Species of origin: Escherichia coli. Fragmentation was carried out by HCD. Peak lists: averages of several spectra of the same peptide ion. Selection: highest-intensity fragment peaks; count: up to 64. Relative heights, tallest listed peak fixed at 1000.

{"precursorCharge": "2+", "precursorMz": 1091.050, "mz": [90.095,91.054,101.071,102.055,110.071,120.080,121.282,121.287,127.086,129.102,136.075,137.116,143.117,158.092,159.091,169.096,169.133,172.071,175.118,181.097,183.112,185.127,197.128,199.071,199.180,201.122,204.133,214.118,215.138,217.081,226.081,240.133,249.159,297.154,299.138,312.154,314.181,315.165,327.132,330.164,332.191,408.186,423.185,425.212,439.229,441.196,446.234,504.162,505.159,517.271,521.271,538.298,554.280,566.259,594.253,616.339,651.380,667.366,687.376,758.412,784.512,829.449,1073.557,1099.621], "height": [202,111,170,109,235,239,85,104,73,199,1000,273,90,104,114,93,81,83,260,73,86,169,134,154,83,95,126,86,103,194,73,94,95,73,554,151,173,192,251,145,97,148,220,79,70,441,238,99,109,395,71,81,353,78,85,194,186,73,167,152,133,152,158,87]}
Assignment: YY(carb)LGNADEIAAKAAAVANQGK, fairly confident
Calculated monoisotopic mass: 2180.0862 Da
Protein match: 2,3-bisphosphoglycerate-dependent phosphoglycerate mutase (gpmA, P62707)
Position in protein: 228-248
Taxon: Escherichia coli
Order taken from the database: Y1-I9, A10-K12, G20-K21
Peak identities: 101.071 -> imm(Q); 102.055 -> imm(E); 129.102 -> y1-H2O; 136.075 -> imm(Y); 204.133 -> y2; 214.118 -> int AAA; 314.181 -> y3-H2O; 315.165 -> y3-NH3; 332.191 -> y3; 446.234 -> y4; 517.271 -> y5; 616.339 -> y6; 687.376 -> y7; 758.412 -> y8; 829.449 -> y9; 1099.621 -> y12